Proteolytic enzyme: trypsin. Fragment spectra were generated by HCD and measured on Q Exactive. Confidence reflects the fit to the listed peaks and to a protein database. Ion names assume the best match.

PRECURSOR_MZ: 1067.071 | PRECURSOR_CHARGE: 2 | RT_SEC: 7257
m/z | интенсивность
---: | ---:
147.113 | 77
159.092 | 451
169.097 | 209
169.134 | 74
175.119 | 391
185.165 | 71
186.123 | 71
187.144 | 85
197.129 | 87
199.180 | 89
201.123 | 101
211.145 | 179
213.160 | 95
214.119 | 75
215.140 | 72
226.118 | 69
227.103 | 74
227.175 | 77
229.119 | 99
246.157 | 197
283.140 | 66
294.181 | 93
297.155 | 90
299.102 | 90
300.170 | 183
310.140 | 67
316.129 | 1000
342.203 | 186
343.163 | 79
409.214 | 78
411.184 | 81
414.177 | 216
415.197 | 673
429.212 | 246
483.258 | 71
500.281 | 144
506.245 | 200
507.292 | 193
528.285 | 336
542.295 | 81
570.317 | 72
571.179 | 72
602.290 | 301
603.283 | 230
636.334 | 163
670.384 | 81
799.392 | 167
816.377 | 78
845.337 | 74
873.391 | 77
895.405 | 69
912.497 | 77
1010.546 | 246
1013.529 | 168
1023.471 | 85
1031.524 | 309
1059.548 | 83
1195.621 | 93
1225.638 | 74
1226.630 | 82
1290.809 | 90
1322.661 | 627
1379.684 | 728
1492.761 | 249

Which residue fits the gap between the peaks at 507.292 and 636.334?
That is a gap of 129.042, so it matches glutamate (E) (residue mass 129.043).

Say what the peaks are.
- 147.113: y1+
- 294.181: y2+
- 507.292: y5+
- 636.334: y6+
- 799.392: y7+
- 1013.529: y9+
- 1322.661: y12+
- 1379.684: y13+
- 1492.761: y14+
- 316.129: b2+
- 415.197: b3+
- 528.285: b4+
- 185.165: int(VL-CO)
- 187.144: int(TL-CO)
- 197.129: int(TL-H2O)
- 199.180: int(LI-CO)
- 201.123: int(EV-CO)
- 213.160: int(VL)
- 214.119: int(GGV)
- 215.140: int(TL)
- 227.175: int(LI)
- 229.119: int(EV)
- 310.140: int(PPD)
- 342.203: int(EVL)
- 343.163: int(EGGV)
- 411.184: int(PPDT)
- 159.092: immonium W

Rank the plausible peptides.
WEVLIIGPPDTLYEGGVFK (very high, 99%)

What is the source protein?
Ubiquitin-conjugating enzyme E2 G1 (UBE2G1, P62253), residues 38 to 56.

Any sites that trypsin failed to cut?
The peptide contains none.

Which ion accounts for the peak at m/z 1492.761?
m/z 1492.761: y14+, the last 14 residues (IGPPDTLYEGGVFK), charge 1+.